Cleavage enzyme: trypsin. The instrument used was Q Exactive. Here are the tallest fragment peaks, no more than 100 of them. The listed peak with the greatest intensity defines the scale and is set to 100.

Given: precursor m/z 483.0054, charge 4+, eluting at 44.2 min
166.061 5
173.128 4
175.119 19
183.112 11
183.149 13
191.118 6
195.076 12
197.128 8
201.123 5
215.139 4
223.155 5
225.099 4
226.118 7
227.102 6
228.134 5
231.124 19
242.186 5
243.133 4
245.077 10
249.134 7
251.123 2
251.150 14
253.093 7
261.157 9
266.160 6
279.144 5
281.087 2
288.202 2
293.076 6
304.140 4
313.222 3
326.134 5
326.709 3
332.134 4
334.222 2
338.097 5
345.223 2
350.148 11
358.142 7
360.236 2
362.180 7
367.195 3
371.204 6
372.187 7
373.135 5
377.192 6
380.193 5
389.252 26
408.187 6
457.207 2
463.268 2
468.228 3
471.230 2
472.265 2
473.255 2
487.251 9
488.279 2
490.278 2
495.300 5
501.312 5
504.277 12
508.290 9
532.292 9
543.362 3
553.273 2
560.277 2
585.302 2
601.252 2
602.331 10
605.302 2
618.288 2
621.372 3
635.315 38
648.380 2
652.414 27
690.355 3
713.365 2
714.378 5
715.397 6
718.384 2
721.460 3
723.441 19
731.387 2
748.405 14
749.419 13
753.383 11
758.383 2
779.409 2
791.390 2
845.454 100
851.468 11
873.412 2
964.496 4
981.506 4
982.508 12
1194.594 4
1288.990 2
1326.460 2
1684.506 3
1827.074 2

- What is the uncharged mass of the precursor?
  1927.992 Da [(m/z − 1.00728) × 4].

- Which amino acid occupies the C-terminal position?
  Arginine, i.e. R.

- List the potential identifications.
  * KHLEINPDHPIMDTLR - 0.99

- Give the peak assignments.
  y1 175.119
b2-NH3 249.134
b2 266.160
y2 288.202
internal-PDH 350.148
internal-HLE-H2O 362.180
internal-HLE 380.193
y3 389.252
y4-NH3 487.251
b4-H2O 490.278
y4 504.277
b4 508.290
y5-NH3 618.288
b5 621.372
y5 635.315
b12(2+) 713.365
b6-NH3 718.384
y6-NH3 731.387
y6 748.405
y7 845.454
y8-H2O 964.496
y8 982.508
y10 1194.594

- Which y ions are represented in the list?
  y1, y2, y3, y4, y5, y6, y7, y8 and y10.

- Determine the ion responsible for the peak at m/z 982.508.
  Ion y8 is the peak at m/z 982.508: the last 8 residues (HPIMDTLR), charge 1+.

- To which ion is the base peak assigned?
  The ion at m/z 845.454 is y7, corresponding to the last 7 residues (PIMDTLR), charge 1+.

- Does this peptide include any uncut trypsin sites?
  n = 1; after K1.